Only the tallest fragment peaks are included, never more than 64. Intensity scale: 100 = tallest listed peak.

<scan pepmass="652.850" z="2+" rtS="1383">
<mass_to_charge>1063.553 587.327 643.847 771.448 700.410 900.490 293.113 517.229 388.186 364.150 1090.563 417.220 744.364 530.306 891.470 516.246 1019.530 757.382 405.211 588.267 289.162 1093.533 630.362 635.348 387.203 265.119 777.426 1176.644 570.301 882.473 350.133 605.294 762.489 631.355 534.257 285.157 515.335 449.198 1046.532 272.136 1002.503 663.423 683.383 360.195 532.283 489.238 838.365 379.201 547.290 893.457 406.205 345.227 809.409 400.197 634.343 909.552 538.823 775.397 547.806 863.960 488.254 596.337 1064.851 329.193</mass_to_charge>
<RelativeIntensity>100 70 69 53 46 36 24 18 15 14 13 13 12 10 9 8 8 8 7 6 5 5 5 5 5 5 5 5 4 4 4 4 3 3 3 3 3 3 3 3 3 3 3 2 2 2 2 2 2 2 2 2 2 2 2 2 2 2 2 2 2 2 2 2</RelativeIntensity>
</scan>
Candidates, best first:
#1 QIYEALGLQNR (confident, 99%)
Mods: none | Molecular formula: C57H93N17O18 | Monoisotopic mass: 1303.6884 Da | Intensity explained: 82% | Backbone bonds with an ion: 9 of 10 | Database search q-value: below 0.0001 | Protein: Response regulator/adenylate cyclase (MXAN_7396, Q1CVS0) | Species: Myxococcus xanthus | Neutral mass: 1303.685 Da | Residues the ladder does not order: N10-R11
Explained peaks:
289.162	y2
417.220	y3
530.306	y4
587.327	y5
700.410	y6
771.448	y7
900.490	y8
1063.553	y9
532.283	y9++
1176.644	y10
405.211	b3
534.257	b4
605.294	b5
775.397	b7
272.136	y2-NH3
400.197	y3-NH3
570.301	y5-NH3
683.383	y6-NH3
882.473	y8-H2O
1046.532	y9-NH3
387.203	b3-H2O
388.186	b3-NH3
516.246	b4-H2O
517.229	b4-NH3
588.267	b5-NH3
757.382	b7-H2O
643.847	prec-H2O++
265.119	YE-CO internal
293.113	YE internal
364.150	YEA internal
Likely co-fragmented peptide: NVAQNFDAVVAR (2+, m/z 652.34): b3 285.157, y3 345.227, y6 630.362, y7 777.426, y8 891.470, y9 1019.530, y10 1090.563

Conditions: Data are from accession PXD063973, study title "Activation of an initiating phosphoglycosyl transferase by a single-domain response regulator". Organism of origin: Myxococcus xanthus DK 1622. Cells grown exponentially in 1% CTT broth; whole-cell SLS lysis, trypsin digest and DIA, or biotin labelling, streptavidin pull-down and on-bead digest with DDA; nanoLC C18, Orbitrap Exploris 480, HCD. Sample conditions: strain: DK1622 background; material: cells. The peptides result from digestion with trypsin. These are HCD spectra acquired on Orbitrap Exploris 480.